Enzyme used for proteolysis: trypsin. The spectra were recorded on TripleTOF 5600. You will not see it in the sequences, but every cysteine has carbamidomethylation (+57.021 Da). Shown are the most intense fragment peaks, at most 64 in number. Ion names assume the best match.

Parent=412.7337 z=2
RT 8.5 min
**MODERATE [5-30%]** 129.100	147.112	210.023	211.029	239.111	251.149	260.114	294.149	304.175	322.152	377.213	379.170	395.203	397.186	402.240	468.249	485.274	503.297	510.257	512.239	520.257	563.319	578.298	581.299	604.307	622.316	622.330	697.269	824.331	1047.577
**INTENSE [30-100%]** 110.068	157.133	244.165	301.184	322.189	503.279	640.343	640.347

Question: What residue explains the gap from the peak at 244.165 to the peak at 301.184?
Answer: gap=57.019; residue=glycine (G); residue mass=57.021

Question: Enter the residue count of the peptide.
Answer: 8 residues long.

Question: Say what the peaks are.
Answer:
147.11: y1 +K
244.17: y2 +P
301.18: y3 +G
503.28: y5 +TT
640.34: y6 +H
377.21: y7++ +L
322.19: b3 +ALH
581.30: b6 +TTG
129.10: y1-H2O
485.27: y5-H2O
622.33: y6-H2O
304.18: b3-H2O
157.13: a2
239.11: HT internal
251.15: LH internal
110.07: immonium H

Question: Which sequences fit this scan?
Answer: ALHTTGPK
Assignment confidence: 0.99

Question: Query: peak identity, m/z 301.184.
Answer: The ion y3 accounts for m/z 301.184: the last 3 residues (GPK), charge 1+.

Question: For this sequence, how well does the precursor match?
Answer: Referenced to the computed m/z of 412.7349, the error is -2.9 ppm.